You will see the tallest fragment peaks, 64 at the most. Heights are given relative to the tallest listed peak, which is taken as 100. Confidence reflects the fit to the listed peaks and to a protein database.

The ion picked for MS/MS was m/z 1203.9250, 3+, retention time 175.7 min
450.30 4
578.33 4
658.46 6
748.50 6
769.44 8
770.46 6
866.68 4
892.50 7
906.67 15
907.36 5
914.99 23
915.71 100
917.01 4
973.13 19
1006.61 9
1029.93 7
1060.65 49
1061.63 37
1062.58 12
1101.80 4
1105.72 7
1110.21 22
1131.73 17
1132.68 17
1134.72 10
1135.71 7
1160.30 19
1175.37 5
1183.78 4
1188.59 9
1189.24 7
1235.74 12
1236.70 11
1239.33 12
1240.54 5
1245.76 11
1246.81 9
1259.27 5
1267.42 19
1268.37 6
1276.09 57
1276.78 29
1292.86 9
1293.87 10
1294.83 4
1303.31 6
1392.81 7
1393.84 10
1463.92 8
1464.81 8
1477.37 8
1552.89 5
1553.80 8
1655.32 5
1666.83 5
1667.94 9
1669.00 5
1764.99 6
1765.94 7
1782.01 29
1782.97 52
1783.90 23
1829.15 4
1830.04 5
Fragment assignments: 450.30 y3+; 578.33 y4+; 748.50 y6+; 1060.65 y9+; 1131.73 y10+; 1245.76 y11+; 1392.81 y12+; 1463.92 y13+; 866.68 y16++; 1829.15 y17+; 914.99 y17++; 658.46 b4+; 892.50 b6+; 1006.61 b7+; 1134.72 b8+; 1235.74 b9+; 1292.86 b10+; 1552.89 b12+; 1666.83 b13+; 1782.01 b14+; 1276.09 b22++; 1293.87 y24-H2O++; 1764.99 b14-NH3+; 1061.63 y9+ iso1; 1135.71 b8+ iso1; 1236.70 b9+ iso1; 1246.81 y11+ iso1; 1464.81 y13+ iso1; 1765.94 b14-NH3+ iso1; 1830.04 y17+ iso1
Ranked matches:
1) (tmt)-LESVSFNQTGPYNDPPGNAFNAPSQGLQFQR - 0.99
Molecular formula: C157[13C]4H238N43[15N]O51
Calculated monoisotopic mass: 3608.7487 Da
Bonds covered: 18 of 30
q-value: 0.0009
Protein match: Pre-mRNA cleavage complex 2 protein Pcf11 (PCF11, O94913)
Protein positions: 1124-1154
Neutral mass: 3608.753 Da

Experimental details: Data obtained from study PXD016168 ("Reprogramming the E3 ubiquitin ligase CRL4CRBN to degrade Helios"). Taxon: Homo sapiens. Recorded for this sample: run type: fraction series; strain: Jurkat; material: cells; health: T-cell acute lymphoblastic leukemia cell line; time: 4 hours; tmt channels: vehicle (DMSO) x3, ALV1 1 µM, ALV2 1 µM; fraction: 17. Enzyme used for proteolysis: trypsin. The mass spectrometer used was Orbitrap Fusion Lumos, with CID as the fragmentation method. Fragments were measured at unit resolution, so match them within 0.5 m/z.